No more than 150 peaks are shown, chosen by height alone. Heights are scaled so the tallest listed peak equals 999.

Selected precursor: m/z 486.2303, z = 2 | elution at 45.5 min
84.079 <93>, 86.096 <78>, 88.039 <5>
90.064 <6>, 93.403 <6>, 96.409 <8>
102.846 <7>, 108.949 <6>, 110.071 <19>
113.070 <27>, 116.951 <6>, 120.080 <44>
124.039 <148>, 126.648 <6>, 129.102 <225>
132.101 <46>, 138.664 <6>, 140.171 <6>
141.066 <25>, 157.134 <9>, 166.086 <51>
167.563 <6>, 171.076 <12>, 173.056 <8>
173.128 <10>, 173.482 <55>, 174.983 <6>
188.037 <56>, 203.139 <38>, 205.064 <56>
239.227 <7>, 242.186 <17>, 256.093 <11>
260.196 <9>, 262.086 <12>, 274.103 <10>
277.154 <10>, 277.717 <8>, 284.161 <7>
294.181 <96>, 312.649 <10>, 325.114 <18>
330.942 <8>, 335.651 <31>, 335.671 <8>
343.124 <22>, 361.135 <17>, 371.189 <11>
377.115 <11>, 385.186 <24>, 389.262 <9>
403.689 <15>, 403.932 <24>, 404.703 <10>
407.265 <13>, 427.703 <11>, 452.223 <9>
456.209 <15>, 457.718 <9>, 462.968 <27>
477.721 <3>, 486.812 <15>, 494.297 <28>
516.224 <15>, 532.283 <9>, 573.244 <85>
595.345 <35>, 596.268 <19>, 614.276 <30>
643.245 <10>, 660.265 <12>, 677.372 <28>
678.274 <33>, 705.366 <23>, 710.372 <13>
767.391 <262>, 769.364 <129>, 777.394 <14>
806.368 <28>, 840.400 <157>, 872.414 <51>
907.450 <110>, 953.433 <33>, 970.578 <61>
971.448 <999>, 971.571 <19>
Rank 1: GM[+15.9949]GDTSIKF
Confidence in the match: 99%
Monoisotopic mass: 970.4430 Da
Error: +3.2 ppm
Bonds covered: 8 of 8
Organism: Homo sapiens
Measured neutral mass: 970.446 Da
Stretches of unproven order: none
Fragment annotation: 166.086 y(1), 294.181 y(2), 407.265 y(3), 494.297 y(4), 595.345 y(5), 710.372 y(6), 767.391 y(7), 457.718 y(8) 2+, 205.064 b(2), 262.086 b(3), 377.115 b(4), 678.274 b(7), 806.368 b(8), 403.689 b(8) 2+, 277.154 y(2)-NH3, 141.066 b(2)-CH4SO, 614.276 b(7)-CH4SO, 660.265 b(7)-H2O, 971.448 parent, 256.093 internal GDT-H2O, 274.103 internal GDT, 361.135 internal GDTS, 84.079 imm(K-NH3), 86.096 imm(L/I), 88.039 imm(D), 120.080 imm(F)

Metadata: organism=Homo sapiens. Sample conditions: run type: fraction series; strain: SK-N-MC expressing HLA-A*02:01; material: cells; health: Ewing sarcoma; treatment: untreated; extract: HLA class I peptides (bb7.2 immunoprecipitation); fraction: 10. No enzymatic digestion preceded the measurement of these peptides. Acquisition instrument: Orbitrap Fusion.